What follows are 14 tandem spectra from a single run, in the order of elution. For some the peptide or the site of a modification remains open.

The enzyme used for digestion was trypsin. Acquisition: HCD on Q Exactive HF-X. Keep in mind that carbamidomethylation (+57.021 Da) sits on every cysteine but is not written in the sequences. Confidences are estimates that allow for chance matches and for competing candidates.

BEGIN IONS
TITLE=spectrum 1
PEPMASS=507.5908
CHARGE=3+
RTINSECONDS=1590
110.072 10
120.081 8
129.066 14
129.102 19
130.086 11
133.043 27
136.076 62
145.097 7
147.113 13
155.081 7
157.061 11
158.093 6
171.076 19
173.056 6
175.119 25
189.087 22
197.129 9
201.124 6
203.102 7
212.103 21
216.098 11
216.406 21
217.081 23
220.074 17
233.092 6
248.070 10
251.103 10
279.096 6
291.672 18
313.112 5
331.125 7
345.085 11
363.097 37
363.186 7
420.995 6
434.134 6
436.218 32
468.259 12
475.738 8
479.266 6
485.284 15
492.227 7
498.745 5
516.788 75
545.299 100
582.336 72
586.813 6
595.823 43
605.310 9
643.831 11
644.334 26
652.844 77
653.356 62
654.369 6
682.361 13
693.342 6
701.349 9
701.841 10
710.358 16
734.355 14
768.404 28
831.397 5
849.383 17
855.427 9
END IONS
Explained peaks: y_1 +R 175.119; y_10++ 468.259; y_11++ +P 516.788; y_12++ +G 545.299; y_13++ +T 595.823; y_14++ +N 652.844; y_15++ +D 710.358; b_2 +TD 217.081; b_3 +N 331.125; b_9++ 475.738; y_1-NH3 158.093; y_13-H2O++ 586.813; y_14-NH3++ 644.334; y_15-H2O++ 701.349; y_15-NH3++ 701.841; b_3-H2O 313.112; a_2 189.087; GGP internal 212.103
Shortlist:
#1 TDNTGPPR[Methyl]PAGGGPGR, 30%

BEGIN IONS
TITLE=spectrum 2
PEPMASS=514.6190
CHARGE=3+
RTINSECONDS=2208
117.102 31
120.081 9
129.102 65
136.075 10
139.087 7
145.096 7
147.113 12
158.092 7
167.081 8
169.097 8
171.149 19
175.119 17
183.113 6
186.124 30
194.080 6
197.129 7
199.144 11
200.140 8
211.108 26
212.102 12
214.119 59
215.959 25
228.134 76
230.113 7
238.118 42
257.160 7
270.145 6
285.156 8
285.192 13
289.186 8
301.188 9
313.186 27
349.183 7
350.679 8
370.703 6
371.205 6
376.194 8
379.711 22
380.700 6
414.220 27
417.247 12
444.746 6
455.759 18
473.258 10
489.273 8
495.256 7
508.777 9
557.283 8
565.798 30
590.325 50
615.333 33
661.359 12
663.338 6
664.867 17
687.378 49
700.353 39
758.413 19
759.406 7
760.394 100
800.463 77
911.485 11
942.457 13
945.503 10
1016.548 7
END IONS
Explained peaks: y_1 +R 175.119; y_3 +SS 349.183; y_6 +SNI 663.338; y_7 +P 760.394; y_7++ 380.700; y_8++ +K 444.746; y_9 +G 945.503; y_9++ 473.258; y_1-NH3 158.092; b_2-H2O 139.087; a_2 129.102
Shortlist:
#1 GVVVNAGGKPSNISSR, 80%

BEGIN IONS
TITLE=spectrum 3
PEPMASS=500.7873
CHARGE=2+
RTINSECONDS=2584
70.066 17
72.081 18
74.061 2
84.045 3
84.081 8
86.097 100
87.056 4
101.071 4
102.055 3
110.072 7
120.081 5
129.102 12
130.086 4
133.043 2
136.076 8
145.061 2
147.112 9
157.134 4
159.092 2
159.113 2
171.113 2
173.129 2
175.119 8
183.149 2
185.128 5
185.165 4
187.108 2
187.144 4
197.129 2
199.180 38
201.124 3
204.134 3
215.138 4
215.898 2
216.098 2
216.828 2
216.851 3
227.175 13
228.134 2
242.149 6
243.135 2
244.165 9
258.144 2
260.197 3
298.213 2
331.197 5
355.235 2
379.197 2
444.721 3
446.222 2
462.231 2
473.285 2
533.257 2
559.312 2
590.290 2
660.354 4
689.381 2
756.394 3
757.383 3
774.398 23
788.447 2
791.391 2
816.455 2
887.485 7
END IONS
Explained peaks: y_1 +K 147.112; y_2 +P 244.165; y_3 +S 331.197; y_4 +N[Deamidated] 446.222; y_5 +S 533.257; y_8 +IGL 816.455; b_2 +AL 185.128; b_3 +I 298.213; b_4 +G 355.235; y_1-H2O 129.102; y_1-NH3 130.086; a_2 157.134; GLS internal 258.144; P immonium 70.066; K-NH3 immonium 84.081; L/I immonium 86.097
Shortlist:
#1 ALIGLSN[Deamidated]SPK, 95%
PTMs: deamidation on N7 | Elemental formula: C44H77N11O15

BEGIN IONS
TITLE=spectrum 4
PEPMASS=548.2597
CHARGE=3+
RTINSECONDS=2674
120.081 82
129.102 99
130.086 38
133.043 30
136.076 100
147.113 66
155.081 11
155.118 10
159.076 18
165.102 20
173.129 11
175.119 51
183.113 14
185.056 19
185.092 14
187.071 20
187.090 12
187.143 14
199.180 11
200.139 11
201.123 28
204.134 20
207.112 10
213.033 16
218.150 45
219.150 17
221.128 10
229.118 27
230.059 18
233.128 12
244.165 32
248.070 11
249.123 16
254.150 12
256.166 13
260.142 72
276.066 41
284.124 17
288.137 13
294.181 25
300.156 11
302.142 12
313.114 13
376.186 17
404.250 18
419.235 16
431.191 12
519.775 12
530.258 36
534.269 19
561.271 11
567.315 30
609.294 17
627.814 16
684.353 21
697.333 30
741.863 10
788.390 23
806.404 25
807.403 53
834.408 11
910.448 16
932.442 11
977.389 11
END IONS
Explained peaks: none made
Shortlist: unidentified

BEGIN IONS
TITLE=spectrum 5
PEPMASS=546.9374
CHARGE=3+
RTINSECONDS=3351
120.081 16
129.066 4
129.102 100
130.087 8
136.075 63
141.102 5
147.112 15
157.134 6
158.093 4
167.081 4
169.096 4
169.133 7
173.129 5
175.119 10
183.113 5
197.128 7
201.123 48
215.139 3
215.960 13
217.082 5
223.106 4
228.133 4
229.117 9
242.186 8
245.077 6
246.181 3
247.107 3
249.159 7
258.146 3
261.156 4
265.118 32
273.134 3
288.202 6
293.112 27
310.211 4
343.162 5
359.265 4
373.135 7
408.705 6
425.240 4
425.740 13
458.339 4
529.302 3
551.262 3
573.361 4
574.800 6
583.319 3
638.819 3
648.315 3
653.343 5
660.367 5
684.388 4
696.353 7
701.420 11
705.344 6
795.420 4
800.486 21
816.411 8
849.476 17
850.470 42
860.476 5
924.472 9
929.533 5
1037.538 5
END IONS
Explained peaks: y_1 +K 147.112; y_5 696.353; y_6 +V 795.420; y_7 +E 924.472; y_8 +I 1037.538; y_9++ +Q 583.319; y_11++ +DE 705.344; b_2 +DL 229.117; y_1-H2O 129.102; y_1-NH3 130.087; y_2-H2O 258.146; y_9-NH3++ 574.800; y_10-H2O++ 638.819; a_2 201.123; DEQ internal 373.135; Y immonium 136.075
Shortlist:
#1 DLDEQIEVYEKEK isolated at M+1, 95%
PTMs: none | Elemental formula: C71H112N16O28

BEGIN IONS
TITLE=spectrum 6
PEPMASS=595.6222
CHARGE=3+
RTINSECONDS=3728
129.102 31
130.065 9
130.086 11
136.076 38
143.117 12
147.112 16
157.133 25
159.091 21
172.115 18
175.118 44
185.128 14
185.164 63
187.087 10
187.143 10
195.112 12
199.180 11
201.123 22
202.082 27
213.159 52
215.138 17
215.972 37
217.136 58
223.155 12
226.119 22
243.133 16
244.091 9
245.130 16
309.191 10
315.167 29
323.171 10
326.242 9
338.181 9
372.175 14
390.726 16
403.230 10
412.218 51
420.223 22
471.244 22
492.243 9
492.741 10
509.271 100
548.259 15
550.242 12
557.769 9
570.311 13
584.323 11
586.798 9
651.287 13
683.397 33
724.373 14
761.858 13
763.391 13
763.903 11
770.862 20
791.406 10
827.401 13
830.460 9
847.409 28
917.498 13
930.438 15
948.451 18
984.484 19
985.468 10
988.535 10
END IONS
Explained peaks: none made
Shortlist: unidentified

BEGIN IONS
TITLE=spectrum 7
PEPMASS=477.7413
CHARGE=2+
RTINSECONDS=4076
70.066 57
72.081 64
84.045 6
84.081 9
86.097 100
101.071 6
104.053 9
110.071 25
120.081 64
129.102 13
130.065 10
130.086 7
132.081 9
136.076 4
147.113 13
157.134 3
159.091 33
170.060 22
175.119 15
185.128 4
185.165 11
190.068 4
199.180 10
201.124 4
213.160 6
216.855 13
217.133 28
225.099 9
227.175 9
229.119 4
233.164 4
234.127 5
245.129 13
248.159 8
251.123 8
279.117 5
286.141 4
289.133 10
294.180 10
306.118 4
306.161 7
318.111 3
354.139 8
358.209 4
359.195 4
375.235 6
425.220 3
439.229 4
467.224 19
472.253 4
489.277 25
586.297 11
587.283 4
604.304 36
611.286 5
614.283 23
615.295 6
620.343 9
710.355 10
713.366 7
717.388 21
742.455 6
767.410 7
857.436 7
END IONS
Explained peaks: y_1 +K 147.113; y_2 +F 294.180; y_3 +M 425.220; y_5 +AD 611.286; y_6 +V 710.355; b_2 +PF 245.129; y_1-H2O 129.102; y_1-NH3 130.086; a_2 217.133; VAD internal 286.141; ADM internal 318.111; P immonium 70.066; V immonium 72.081; K-NH3 immonium 84.081; M immonium 104.053; F immonium 120.081
Shortlist:
#1 PFVADMFK, 90%
PTMs: none | Elemental formula: C46H67N9O11S

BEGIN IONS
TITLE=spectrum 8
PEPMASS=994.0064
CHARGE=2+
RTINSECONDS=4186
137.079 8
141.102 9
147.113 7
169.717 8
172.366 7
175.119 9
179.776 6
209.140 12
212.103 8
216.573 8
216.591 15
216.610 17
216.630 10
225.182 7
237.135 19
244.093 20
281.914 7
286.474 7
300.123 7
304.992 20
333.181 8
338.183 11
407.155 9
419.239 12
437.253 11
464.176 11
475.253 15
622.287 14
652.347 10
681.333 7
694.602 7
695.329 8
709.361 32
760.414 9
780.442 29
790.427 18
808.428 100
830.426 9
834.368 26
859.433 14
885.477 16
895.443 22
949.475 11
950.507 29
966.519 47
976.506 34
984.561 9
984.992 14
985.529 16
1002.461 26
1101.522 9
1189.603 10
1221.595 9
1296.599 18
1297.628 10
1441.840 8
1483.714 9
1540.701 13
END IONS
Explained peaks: y_1 +K 147.113; y_3 +GE 333.181; y_6 +MGT 622.287; y_8 +PD 834.368; y_10 +PA 1002.461; y_11 +V 1101.522; y_15 1483.714; y_16 +G 1540.701; b_9 885.477; b_10 +V 984.561; parent-NH3++ 984.992
Shortlist:
#1 KGFIGPGLDVPAPDMGTGEK isolated at M+1, 90%
PTMs: none | Elemental formula: C88H140N22O28S

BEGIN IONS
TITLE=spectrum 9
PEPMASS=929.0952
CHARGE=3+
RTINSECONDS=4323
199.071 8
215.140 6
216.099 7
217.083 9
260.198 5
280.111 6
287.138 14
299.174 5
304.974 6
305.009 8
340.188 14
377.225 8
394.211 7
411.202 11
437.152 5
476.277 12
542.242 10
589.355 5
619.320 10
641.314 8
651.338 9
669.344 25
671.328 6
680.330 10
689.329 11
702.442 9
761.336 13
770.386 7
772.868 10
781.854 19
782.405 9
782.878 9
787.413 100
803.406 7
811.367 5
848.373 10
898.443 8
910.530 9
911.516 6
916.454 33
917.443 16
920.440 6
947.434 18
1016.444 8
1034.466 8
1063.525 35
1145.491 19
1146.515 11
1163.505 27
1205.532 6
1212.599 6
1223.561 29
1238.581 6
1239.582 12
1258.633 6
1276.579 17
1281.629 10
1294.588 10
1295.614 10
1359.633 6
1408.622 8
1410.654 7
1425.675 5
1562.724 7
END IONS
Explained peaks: y_3 +MVK 377.225; y_5 +NQ 619.320; y_7 +PA 787.413; y_7++ 394.211; y_8 +E 916.454; y_9 +F 1063.525; y_10 +C 1223.561; y_7-NH3 770.386; y_8-H2O 898.443; y_10-H2O 1205.532; b_7-H2O 811.367; b_12-NH3++ 671.328; PANQ internal 411.202; CFE internal 437.152; PANQM internal 542.242
Shortlist:
#1 AYHEQLSVSEITN[Deamidated]SCFEPANQMVK isolated at M+2, 50%
#2 AYHEQ[Deamidated]LSVSEITNSCFEPANQMVK isolated at M+2, 40%

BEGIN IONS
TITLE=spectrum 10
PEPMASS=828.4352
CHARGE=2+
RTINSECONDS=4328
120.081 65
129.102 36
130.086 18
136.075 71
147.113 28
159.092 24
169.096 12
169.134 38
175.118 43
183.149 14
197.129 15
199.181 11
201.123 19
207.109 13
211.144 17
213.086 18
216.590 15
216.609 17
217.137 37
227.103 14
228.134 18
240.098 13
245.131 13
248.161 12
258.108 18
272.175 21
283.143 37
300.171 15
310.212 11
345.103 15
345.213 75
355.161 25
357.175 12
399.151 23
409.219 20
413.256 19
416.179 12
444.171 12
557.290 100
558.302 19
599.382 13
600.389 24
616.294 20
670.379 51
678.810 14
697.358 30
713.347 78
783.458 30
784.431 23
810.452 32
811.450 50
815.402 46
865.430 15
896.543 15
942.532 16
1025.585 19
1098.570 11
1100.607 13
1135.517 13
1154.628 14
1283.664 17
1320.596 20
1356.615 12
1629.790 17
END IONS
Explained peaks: none made
Shortlist: none found

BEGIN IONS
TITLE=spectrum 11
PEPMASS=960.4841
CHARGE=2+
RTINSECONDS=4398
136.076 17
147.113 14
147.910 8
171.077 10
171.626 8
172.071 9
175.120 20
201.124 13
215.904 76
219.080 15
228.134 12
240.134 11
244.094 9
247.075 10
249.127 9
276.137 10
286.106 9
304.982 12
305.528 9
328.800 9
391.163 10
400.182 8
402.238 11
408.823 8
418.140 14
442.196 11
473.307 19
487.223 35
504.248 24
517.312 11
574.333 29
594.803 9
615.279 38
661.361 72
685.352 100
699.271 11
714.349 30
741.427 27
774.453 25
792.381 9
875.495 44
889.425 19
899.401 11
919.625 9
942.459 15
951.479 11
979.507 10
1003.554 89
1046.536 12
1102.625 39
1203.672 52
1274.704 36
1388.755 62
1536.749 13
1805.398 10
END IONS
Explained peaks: y_1 +R 175.120; y_5 517.312; y_6 +G 574.333; y_7 +S 661.361; y_8 +I 774.453; y_9 +T 875.495; y_10 +Q 1003.554; y_11 +V 1102.625; y_12 +T 1203.672; y_13 +A 1274.704; y_14 +N 1388.755; b_2 +DM 247.075; b_4 +NG 418.140; b_7-NH3 699.271; b_9-NH3 899.401; a_2 219.080; parent-NH3++ 951.479; NG internal 172.071; TV internal 201.124; LN internal 228.134
Shortlist:
#1 DMNGLNATVQTISGTGALR isolated at M+1, 75%
#2 DMN[Deamidated]GLNATVQTISGTGALR, 15%
The extra dalton could be deamidation or an isotope peak.

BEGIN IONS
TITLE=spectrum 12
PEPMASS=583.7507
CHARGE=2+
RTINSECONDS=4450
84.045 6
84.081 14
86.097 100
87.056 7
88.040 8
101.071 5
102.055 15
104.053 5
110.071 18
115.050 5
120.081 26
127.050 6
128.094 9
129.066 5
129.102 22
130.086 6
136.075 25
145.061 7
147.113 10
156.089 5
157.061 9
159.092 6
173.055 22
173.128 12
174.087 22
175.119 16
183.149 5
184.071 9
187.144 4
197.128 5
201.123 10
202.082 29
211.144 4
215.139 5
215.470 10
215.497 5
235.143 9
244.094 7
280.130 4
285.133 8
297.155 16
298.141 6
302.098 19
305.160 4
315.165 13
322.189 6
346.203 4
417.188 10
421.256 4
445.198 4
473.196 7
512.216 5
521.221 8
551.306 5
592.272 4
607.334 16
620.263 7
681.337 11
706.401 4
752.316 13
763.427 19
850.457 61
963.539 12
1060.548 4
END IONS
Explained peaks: y_3 +FGG 280.130; y_4 +H 417.188; y_7 +GMF 752.316; b_2 +GD 173.055; b_3 +E 302.098; y_2-H2O 115.050; a_2 145.061; GMFH internal 473.196; E-H2O immonium 84.045; L/I immonium 86.097; D immonium 88.040; E immonium 102.055; M immonium 104.053; H immonium 110.071; F immonium 120.081
Shortlist:
#1 GDELGMFHFGG, 80%

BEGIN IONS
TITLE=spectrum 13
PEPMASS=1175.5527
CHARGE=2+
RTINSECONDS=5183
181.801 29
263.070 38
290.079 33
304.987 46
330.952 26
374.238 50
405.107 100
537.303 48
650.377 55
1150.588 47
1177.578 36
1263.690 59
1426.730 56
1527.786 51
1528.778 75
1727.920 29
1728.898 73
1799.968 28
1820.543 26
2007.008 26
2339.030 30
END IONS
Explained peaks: y_3 +NLK 374.238; y_4 +Y 537.303; y_5 +L 650.377; b_2 +CE 290.079; b_3 +D 405.107
Shortlist:
#1 CEDMASLTYLN[Deamidated]EASILYNLK isolated at M+1, 85%
PTMs: deamidation on N11 | Elemental formula: C102H161N23O36S2

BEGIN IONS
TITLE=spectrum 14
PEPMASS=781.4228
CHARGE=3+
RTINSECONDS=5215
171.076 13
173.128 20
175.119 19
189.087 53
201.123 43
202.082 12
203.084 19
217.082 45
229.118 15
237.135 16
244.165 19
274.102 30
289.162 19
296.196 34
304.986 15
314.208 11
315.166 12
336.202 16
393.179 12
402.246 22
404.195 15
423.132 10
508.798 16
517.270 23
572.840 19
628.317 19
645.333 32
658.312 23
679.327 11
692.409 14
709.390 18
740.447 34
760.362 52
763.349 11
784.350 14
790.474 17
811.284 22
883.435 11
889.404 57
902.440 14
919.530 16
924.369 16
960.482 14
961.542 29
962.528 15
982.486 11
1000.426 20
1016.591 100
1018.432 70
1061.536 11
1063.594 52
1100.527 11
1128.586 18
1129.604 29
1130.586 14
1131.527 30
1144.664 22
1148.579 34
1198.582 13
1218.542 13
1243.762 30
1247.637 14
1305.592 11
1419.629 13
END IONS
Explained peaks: none made
Shortlist: not identified